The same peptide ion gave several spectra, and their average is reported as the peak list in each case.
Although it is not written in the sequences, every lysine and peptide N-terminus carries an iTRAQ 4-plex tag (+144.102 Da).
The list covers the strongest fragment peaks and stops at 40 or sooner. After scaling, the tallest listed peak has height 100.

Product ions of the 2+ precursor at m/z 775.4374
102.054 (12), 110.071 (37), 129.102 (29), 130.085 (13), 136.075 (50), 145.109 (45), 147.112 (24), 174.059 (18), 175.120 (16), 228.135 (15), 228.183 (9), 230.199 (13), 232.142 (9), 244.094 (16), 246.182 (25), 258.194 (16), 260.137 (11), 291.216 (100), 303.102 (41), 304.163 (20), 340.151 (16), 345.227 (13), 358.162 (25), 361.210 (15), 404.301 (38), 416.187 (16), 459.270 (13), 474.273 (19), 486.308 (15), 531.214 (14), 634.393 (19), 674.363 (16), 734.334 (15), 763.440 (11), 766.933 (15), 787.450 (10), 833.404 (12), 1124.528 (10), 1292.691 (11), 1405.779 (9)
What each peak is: 291.22 -> y1 +K; 404.30 -> y2 +L; 634.39 -> y4 +TE; 763.44 -> y5 +E; 1292.69 -> y10; 258.19 -> b1 +L; 345.23 -> b2 +S; 459.27 -> b3 +N; 674.36 -> b5 +TN; 787.45 -> b6 +L; 230.20 -> a1; 766.93 -> precursor-NH3^2; 102.05 -> Imm-E; 145.11 -> intact tag
Peptide: LSNTNLETELK
Estimated confidence: 99%
Elemental formula: C61[13C]6H116N16[15N]2O23; Explained intensity: 40%; Cleavages seen: 8 of 10; Stretches of unproven order: T4-N5, T8-E9

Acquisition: The origin of the sample is Plasmodium falciparum. The experiment used HCD for fragmentation.